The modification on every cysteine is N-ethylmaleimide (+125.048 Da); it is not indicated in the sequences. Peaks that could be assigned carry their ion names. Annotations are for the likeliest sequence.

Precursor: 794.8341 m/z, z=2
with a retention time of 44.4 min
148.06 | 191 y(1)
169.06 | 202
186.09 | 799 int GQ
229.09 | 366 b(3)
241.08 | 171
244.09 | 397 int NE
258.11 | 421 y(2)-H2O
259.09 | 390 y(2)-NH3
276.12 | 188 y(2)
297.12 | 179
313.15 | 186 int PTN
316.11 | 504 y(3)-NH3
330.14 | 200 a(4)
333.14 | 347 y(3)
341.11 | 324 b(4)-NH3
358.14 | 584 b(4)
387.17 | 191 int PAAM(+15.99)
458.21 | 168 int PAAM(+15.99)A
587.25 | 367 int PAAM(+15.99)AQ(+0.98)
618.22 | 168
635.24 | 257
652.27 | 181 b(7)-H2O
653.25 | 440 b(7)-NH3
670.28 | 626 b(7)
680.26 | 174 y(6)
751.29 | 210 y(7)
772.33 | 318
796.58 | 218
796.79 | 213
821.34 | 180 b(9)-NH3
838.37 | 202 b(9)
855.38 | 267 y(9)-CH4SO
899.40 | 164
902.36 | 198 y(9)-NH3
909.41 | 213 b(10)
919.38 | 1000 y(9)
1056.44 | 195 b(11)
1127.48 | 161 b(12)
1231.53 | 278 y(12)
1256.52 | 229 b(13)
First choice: GGNEPTNPAAM(+15.99)AQ(+0.98)GQE [99%]
Modifications: oxidation on M11 and deamidation on Q13
Molecular formula: C62H97N19O28S
Calculated mass: 1587.6471 Da
Mass error: +4.1 ppm
Bonds covered: 10 of 15
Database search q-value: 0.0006
Organism: Drosophila melanogaster
Order not shown by the fragments: G1-N3, P5-N7, P8-A9

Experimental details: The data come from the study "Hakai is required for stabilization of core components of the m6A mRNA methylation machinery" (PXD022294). Sample from Drosophila melanogaster. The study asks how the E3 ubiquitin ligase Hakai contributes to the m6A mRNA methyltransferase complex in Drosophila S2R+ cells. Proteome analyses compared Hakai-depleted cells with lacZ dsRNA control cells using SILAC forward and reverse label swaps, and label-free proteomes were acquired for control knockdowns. Recorded for this sample: strain: S2R+; material: cells; silac mix: Hakai knockdown (heavy) vs lacZ control knockdown (light), forward. Enzymatic digestion was performed using trypsin. The peptide ions were fragmented by HCD; the mass spectrometer was Q Exactive Plus.